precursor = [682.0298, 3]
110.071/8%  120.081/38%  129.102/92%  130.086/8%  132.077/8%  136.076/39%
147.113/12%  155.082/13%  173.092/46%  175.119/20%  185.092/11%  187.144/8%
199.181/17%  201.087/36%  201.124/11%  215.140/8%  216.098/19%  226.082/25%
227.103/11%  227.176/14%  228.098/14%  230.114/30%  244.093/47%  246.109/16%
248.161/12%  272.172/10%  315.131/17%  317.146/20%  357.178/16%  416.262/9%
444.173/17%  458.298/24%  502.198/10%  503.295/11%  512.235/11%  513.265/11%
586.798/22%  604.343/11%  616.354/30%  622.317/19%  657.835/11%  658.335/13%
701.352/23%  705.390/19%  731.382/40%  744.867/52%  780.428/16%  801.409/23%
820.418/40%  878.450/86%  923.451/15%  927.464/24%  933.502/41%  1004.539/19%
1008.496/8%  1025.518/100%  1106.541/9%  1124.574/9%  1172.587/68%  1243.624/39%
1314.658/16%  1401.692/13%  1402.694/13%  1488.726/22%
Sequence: LIAQPEGAM[Oxidation]IAIDTTSGAIR (prob. 0.99)
Mods: oxidation on M9
Formula: C87H150N24O30S
Theoretical neutral mass: 2043.0670 Da
Error: +0.3 ppm
Observed mass: 2043.068 Da
Residues whose order the peaks leave open: A3-A8, G17-I19
Peak annotations: {"175.119": "y1", "416.262": "y4", "503.295": "y5", "604.343": "y6", "705.390": "y7", "820.418": "y8", "933.502": "y9", "1004.539": "y10", "227.176": "b2", "780.428": "b8", "927.464": "b9", "199.181": "a2"}

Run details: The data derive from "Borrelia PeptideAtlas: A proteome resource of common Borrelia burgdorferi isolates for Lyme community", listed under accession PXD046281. Species of origin: Borreliella burgdorferi. The sample: run type: fraction series; strain: B31-5A4; extract: total proteome, high pH reversed-phase fractionation; fraction: fraction 4.